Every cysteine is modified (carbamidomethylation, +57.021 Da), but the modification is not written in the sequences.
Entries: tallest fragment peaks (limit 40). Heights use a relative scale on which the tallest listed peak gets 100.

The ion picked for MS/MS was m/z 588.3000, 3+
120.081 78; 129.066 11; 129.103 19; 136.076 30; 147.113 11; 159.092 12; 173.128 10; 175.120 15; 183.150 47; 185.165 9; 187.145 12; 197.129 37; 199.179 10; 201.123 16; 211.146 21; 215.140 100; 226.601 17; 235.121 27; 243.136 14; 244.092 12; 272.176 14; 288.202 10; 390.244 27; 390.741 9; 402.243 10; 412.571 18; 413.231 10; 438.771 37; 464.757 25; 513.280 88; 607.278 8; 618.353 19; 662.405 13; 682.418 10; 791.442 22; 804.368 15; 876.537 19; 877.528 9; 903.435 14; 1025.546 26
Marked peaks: 175.120 is y1 +R | 413.231 is y3 +HT | 804.368 is y6 +FDE | 903.435 is y7 +V | 120.081 is immonium F
Peptide: FGTVLENVVFDEHTR, 90%
Mods: none
Formula: C79H119N21O25
Mass error: +5.4 ppm
Matched intensity: 15%
Residues the ladder does not order: F1-V8, F10-E12, H13-T14

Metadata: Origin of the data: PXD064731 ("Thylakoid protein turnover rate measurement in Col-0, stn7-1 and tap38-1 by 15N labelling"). Organism: Arabidopsis thaliana. Conditions of this sample: strain: Col-0; genotype: wild type; treatment: 15N metabolic labelling. Digestion enzyme: trypsin. Mass spectrometer Orbitrap Exploris 240, fragmentation HCD.